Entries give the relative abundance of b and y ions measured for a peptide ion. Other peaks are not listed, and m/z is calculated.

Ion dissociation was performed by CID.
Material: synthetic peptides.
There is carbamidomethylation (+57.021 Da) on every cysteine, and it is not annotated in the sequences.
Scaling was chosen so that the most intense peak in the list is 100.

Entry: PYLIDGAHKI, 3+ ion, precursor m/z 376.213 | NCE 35
132.102 : 3 [y1]
199.132 : 15 [y3²⁺]
234.650 : 6 [y4²⁺]
260.197 : 6 [y2]
261.123 : 35 [b2]
263.161 : 100 [y5²⁺]
320.674 : 10 [y6²⁺]
397.256 : 21 [y3]
434.222 : 54 [b8²⁺]
468.293 : 3 [y4]
487.292 : 9 [b4]
498.269 : 23 [b9²⁺]
515.290 : 57 [y9²⁺]
525.314 : 11 [y5]
602.318 : 35 [b5]
640.341 : 16 [y6]
659.340 : 5 [b6]
753.425 : 6 [y7]

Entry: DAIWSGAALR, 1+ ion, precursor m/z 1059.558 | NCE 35
487.299 : 2 [y5]
574.331 : 2 [y6]
701.325 : 2 [b7]
760.410 : 2 [y7]
772.362 : 4 [b8]
873.494 : 2 [y8]
885.446 : 1 [b9]
944.531 : 100 [y9]

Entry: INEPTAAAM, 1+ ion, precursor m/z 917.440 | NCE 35
363.170 : 1 [y4]
454.230 : 3 [b4]
555.277 : 2 [b5]
561.270 : 32 [y6]
626.314 : 19 [b6]
690.313 : 11 [y7]
697.352 : 62 [b7]
768.389 : 100 [b8]

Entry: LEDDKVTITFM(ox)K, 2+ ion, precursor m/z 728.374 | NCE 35
243.134 : 9 [b2]
294.148 : 12 [y2]
358.161 : 14 [b3]
378.702 : 4 [y6²⁺]
428.236 : 4 [y7²⁺]
441.217 : 21 [y3]
457.745 : 4 [b8²⁺]
473.188 : 35 [b4]
492.283 : 7 [y8²⁺]
542.264 : 74 [y4]
549.797 : 11 [y9²⁺]
601.283 : 18 [b5]
607.310 : 49 [y10²⁺]
655.348 : 32 [y5]
671.832 : 67 [y11²⁺]
700.351 : 100 [b6]
756.396 : 70 [y6]
801.399 : 14 [b7]
855.464 : 46 [y7]
914.483 : 44 [b8]
983.559 : 25 [y8]
1015.531 : 11 [b9]
1098.586 : 12 [y9]
1162.599 : 5 [b10]
1213.613 : 14 [y10]
1309.634 : 9 [b11]

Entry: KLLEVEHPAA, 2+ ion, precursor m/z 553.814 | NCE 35
242.186 : 5 [b2]
258.145 : 49 [y3]
355.270 : 6 [b3]
376.682 : 7 [y7²⁺]
395.204 : 7 [y4]
425.245 : 11 [b7²⁺]
433.224 : 2 [y8²⁺]
473.771 : 16 [b8²⁺]
484.313 : 8 [b4]
489.766 : 4 [y9²⁺]
509.290 : 100 [b9²⁺]
524.246 : 13 [y5]
583.381 : 7 [b5]
623.315 : 13 [y6]
712.424 : 8 [b6]
752.357 : 16 [y7]
849.483 : 90 [b7]
865.441 : 38 [y8]
978.525 : 31 [y9]

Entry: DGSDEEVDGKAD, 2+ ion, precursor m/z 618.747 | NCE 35
205.082 : 12 [y2]
260.088 : 6 [b3]
302.650 : 4 [y6²⁺]
333.177 : 11 [y3]
367.172 : 4 [y7²⁺]
375.115 : 18 [b4]
390.198 : 47 [y4]
431.693 : 5 [y8²⁺]
489.207 : 14 [y9²⁺]
504.157 : 15 [b5]
505.225 : 100 [y5]
516.709 : 21 [b10²⁺]
532.723 : 18 [y10²⁺]
552.228 : 68 [b11²⁺]
561.233 : 36 [y11²⁺]
604.294 : 67 [y6]
633.200 : 24 [b6]
732.268 : 84 [b7]
733.336 : 84 [y7]
847.295 : 42 [b8]
862.379 : 38 [y8]
904.317 : 12 [b9]
977.406 : 16 [y9]
1032.412 : 46 [b10]
1064.438 : 7 [y10]
1103.449 : 7 [b11]
1121.459 : 4 [y11]

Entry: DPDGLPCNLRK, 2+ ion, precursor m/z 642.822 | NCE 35
385.135 : 2 [b4]
394.216 : 3 [y6²⁺]
479.269 : 16 [y8²⁺]
498.219 : 8 [b5]
536.782 : 7 [y9²⁺]
569.769 : 1 [b10²⁺]
585.308 : 100 [y10²⁺]
787.424 : 22 [y6]
957.530 : 2 [y8]

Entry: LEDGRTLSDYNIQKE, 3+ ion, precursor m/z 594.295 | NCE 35
243.134 : 8 [b2]
276.155 : 5 [y2]
358.161 : 1 [b3]
393.211 : 2 [b7²⁺]
397.706 : 1 [y6²⁺]
404.214 : 4 [y3]
436.727 : 1 [b8²⁺]
494.241 : 4 [b9²⁺]
498.735 : 1 [y8²⁺]
517.298 : 5 [y4]
575.772 : 6 [b10²⁺]
631.341 : 8 [y5]
632.794 : 6 [b11²⁺]
672.331 : 2 [b6]
689.336 : 5 [b12²⁺]
712.362 : 8 [y12²⁺]
753.365 : 13 [b13²⁺]
769.876 : 100 [y13²⁺]
785.415 : 2 [b7]
794.404 : 4 [y6]
817.413 : 9 [b14²⁺]
834.397 : 10 [y14²⁺]
909.431 : 2 [y7]
987.474 : 2 [b9]
996.463 : 4 [y8]

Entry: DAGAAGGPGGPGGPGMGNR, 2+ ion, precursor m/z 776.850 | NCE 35
244.093 : 4 [b3]
289.162 : 2 [y2]
315.130 : 7 [b4]
346.183 : 18 [y3]
386.167 : 11 [b5]
421.701 : 2 [y9²⁺]
443.188 : 7 [b6]
450.211 : 1 [y10²⁺]
477.224 : 6 [y4]
478.722 : 1 [y11²⁺]
500.210 : 17 [b7]
527.248 : 19 [y12²⁺]
534.245 : 3 [y5]
555.759 : 21 [y13²⁺]
584.270 : 29 [y14²⁺]
597.263 : 1 [b8]
619.788 : 59 [y15²⁺]
631.298 : 46 [y6]
654.284 : 6 [b9]
655.307 : 17 [y16²⁺]
683.818 : 48 [y17²⁺]
688.320 : 25 [y7]
711.306 : 26 [b10]
719.336 : 9 [y18²⁺]
745.341 : 6 [y8]
842.394 : 82 [y9]
865.380 : 8 [b12]
899.415 : 35 [y10]
922.401 : 20 [b13]
956.437 : 6 [y11]
1053.489 : 100 [y12]
1076.476 : 3 [b15]
1110.511 : 43 [y13]
1167.532 : 71 [y14]
1207.516 : 17 [b16]
1238.569 : 18 [y15]
1264.537 : 3 [b17]
1378.580 : 7 [b18]

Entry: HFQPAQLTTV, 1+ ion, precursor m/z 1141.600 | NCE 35
413.193 : 16 [b3]
510.246 : 1 [b4]
561.324 : 4 [y5]
581.283 : 20 [b5]
709.342 : 37 [b6]
729.414 : 100 [y7]
822.426 : 93 [b7]
857.473 : 26 [y8]
923.473 : 53 [b8]
1004.541 : 8 [y9]
1024.521 : 50 [b9]

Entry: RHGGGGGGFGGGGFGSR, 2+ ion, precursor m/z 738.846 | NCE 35
262.151 : 2 [y2]
294.167 : 9 [b2]
319.172 : 4 [y3]
347.667 : 2 [y8²⁺]
351.189 : 2 [b3]
392.186 : 2 [b9²⁺]
408.210 : 4 [b4]
420.697 : 2 [b10²⁺]
421.201 : 2 [y9²⁺]
449.712 : 8 [y10²⁺]
465.232 : 4 [b5]
466.241 : 6 [y4]
478.223 : 14 [y11²⁺]
506.733 : 27 [y12²⁺]
522.253 : 6 [b6]
523.262 : 7 [y5]
563.755 : 5 [y14²⁺]
579.275 : 13 [b7]
580.284 : 8 [y6]
592.266 : 4 [y15²⁺]
608.274 : 25 [b15²⁺]
636.296 : 11 [b8]
637.305 : 13 [y7]
651.790 : 18 [b16²⁺]
660.795 : 67 [y16²⁺]
694.327 : 23 [y8]
783.365 : 16 [b9]
840.386 : 16 [b10]
841.395 : 13 [y9]
897.407 : 16 [b11]
898.417 : 11 [y10]
954.429 : 17 [b12]
955.438 : 15 [y11]
1011.450 : 27 [b13]
1012.460 : 19 [y12]
1069.481 : 11 [y13]
1126.502 : 37 [y14]
1158.519 : 23 [b14]
1183.524 : 87 [y15]
1215.540 : 13 [b15]
1302.572 : 21 [b16]
1320.583 : 100 [y16]

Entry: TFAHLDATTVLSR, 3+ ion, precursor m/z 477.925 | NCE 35
175.119 : 9 [y1]
237.655 : 6 [y4²⁺]
249.123 : 9 [b2]
262.151 : 25 [y2]
288.179 : 12 [y5²⁺]
338.703 : 6 [y6²⁺]
343.169 : 6 [b6²⁺]
375.235 : 100 [y3]
378.687 : 3 [b7²⁺]
429.211 : 19 [b8²⁺]
431.735 : 3 [y8²⁺]
457.219 : 47 [b4]
474.303 : 6 [y4]
529.269 : 22 [b10²⁺]
570.303 : 3 [b5]
575.351 : 34 [y5]
585.811 : 16 [b11²⁺]
592.325 : 38 [y11²⁺]
629.327 : 6 [b12²⁺]
685.330 : 3 [b6]
756.367 : 6 [b7]
857.415 : 9 [b8]
958.463 : 9 [b9]